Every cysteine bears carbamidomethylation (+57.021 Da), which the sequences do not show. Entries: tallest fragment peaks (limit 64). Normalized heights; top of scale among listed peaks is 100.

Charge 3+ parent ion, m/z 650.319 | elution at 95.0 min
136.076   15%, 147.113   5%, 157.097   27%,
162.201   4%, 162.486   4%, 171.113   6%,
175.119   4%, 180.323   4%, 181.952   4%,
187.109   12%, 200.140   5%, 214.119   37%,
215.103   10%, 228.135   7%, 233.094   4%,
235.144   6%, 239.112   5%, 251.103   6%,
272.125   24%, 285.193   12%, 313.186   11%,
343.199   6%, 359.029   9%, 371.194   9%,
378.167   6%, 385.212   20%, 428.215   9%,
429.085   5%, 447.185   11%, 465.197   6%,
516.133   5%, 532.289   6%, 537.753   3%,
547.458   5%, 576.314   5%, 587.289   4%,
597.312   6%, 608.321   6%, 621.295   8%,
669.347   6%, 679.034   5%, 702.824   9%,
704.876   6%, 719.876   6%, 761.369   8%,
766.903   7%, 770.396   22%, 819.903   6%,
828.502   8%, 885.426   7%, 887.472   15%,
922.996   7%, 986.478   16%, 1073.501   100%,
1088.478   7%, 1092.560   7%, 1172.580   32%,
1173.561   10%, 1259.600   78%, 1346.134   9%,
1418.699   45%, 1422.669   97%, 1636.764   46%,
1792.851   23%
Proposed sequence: (carb)-LGVDVYSVSTDTHFTHK
Probability correct: 80%
Close rivals: something else 20%
Interpreted peaks:
136.076	Imm-Y
147.113	y(1)
157.097	b(1)
187.109	SV internal
214.119	b(2)
215.103	VD internal
233.094	YS-H2O internal
239.112	TH internal
251.103	YS internal
272.125	GVD internal
285.193	a(3)
313.186	b(3)
371.194	GVDV internal
378.167	DVY internal
428.215	b(4)
465.197	DVYS internal
532.289	y(4)
621.295	y(11)-H2O²⁺
669.347	y(5)
761.369	y(13)²⁺
770.396	y(6)
885.426	y(7)
986.478	y(8)
1073.501	y(9)
1172.580	y(10)
1259.600	y(11)
1422.669	y(12)
1636.764	y(14)
1792.851	y(16)

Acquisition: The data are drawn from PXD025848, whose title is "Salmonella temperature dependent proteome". The sample under study is from Salmonella enterica subsp. enterica serovar Typhimurium str. 14028S. Late-log cells lysed in 9.3 M urea; DTT reduction, iodoacetamide alkylation, LysC/trypsin digestion; nano-LC on PepMap C18 (50 cm, 180 min gradient) with Q Exactive Plus, data-dependent MS/MS, label-free quantification. Experimental condition: strain: 14028s (NCTC 12023); genotype: wild type; material: whole cell lysate; treatment: growth temperature 20 °C; medium: LB medium. Proteins were cut into peptides with trypsin.